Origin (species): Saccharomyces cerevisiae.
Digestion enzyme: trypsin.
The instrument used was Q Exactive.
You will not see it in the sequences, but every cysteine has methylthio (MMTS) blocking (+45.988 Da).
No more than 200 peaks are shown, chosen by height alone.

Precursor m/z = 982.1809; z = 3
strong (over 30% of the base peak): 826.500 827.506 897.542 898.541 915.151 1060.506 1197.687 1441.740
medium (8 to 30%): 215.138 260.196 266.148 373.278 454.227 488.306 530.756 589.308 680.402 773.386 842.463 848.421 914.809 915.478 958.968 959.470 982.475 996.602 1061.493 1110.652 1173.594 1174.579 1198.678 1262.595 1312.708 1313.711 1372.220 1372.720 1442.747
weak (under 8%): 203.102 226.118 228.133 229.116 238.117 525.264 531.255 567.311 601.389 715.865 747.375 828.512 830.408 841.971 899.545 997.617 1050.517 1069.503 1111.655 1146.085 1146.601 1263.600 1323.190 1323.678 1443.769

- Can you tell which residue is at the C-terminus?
  Lysine, K.

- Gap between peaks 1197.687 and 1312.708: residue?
  A difference of 115.021 is observed; it matches aspartate (D), residue mass 115.027.

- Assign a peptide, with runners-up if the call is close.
  TTPPASVHSATPDIKEDSNVAPQLDLLK
Posterior probability: 99%
Also possible: n/a

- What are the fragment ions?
  260.196: y2, 373.278: y3, 488.306: y4, 601.389: y5, 826.500: y7, 897.542: y8, 996.602: y9, 1110.652: y10, 1197.687: y11, 1312.708: y12, 1441.740: y13, 841.971: y15^2, 1146.085: y21^2, 1323.190: y25^2, 914.809: y26^3, 203.102: b2, 1050.517: b11, 1262.595: b13, 773.386: b8-H2O, 226.118: internal-PQ, 229.116: internal-DI, 266.148: internal-PPA, 454.227: internal-PQLD, 567.311: internal-PQLDL, 589.308: internal-PPASVH, 827.506: y7 M+1, 828.512: y7 M+2, 898.541: y8 M+1, 899.545: y8 M+2, 915.151: y26^3 M+1, 915.478: y26^3 M+2, 1111.655: y10 M+1, 1263.600: b13 M+1, 1313.711: y12 M+1, 1442.747: y13 M+1